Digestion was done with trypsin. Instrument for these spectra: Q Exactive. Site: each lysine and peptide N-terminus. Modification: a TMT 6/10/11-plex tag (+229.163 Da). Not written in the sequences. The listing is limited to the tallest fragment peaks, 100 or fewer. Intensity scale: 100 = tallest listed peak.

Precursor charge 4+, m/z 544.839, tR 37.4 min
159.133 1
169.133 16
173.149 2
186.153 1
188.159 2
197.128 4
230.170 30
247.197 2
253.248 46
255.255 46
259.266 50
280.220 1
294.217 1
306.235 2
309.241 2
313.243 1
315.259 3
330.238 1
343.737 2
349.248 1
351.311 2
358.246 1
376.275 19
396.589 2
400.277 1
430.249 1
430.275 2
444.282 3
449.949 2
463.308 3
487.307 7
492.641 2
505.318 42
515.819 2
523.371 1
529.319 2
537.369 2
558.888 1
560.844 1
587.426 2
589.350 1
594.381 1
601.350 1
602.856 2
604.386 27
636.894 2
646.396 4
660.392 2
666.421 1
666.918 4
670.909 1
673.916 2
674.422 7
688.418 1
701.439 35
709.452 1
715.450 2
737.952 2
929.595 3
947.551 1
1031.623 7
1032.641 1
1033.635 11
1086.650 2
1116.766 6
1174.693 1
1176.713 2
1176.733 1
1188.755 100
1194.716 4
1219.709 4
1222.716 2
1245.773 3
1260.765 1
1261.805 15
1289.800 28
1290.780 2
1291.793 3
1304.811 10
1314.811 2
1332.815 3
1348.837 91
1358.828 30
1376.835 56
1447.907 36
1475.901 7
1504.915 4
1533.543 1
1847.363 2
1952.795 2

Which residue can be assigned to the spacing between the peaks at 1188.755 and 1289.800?
Taking the difference yields 101.045, in agreement with threonine (T), residue mass 101.048.

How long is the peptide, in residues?
11 amino acid residues.

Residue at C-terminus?
Lysine, written K.

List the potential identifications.
KKEDTSVPVEK (99%)

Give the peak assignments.
- 1188.755: b4
- 1348.837: a6
- 1376.835: b6
- 505.318: y2
- 1447.907: a7
- 701.439: y4
- 1358.828: b6-H2O
- 230.170: whole tag
- 1289.800: b5
- 604.386: y3
- 376.275: y1
- 169.133: internal-VP-CO
- 1261.805: a5
- 487.307: y2-H2O
- 1475.901: b7
- 197.128: internal-VP
- 636.894: b5-NH3++
- 492.641: b7+++
- 537.369: b3++
- 587.426: b1
- 294.217: b1++

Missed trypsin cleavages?
Missed cleavages: 2; C-terminal to K1 and K2.

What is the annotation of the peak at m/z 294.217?
The ion b1++ accounts for m/z 294.217: the first residue (K), charge 2+.